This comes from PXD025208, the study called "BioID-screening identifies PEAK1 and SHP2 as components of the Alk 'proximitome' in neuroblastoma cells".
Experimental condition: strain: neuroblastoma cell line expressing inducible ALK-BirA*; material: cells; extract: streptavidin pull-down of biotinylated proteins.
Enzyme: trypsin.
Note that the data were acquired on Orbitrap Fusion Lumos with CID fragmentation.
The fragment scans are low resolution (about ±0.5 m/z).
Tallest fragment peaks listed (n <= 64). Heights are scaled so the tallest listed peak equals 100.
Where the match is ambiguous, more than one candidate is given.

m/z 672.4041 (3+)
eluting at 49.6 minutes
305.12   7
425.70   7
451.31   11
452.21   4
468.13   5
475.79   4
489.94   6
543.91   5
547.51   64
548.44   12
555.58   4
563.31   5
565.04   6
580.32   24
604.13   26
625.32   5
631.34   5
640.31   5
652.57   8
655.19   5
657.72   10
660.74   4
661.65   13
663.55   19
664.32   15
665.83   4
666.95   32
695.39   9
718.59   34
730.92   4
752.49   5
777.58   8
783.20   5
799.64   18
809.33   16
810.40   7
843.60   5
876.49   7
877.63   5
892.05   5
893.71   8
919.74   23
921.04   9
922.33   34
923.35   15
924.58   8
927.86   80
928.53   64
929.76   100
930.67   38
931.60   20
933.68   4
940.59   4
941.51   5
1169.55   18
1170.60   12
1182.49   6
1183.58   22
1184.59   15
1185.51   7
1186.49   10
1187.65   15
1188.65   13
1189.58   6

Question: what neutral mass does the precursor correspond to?
2014.190 Da, which is the difference m/z − 1.00728 multiplied by 3.

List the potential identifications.
(tmtpro)-LK(tmtpro)QDLNDEK(tmtpro)
Confidence in the match: 99%

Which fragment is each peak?
- 425.70: b2++
- 451.31: y1
- 452.21: y1 M+1
- 489.94: b3++
- 547.51: b4++
- 563.31: y2-NH3
- 580.32: y2
- 604.13: b5++
- 660.74: b6++
- 695.39: y3
- 718.59: b7++
- 799.64: y8++
- 809.33: y4
- 810.40: y4 M+1
- 922.33: y5
- 923.35: y5 M+1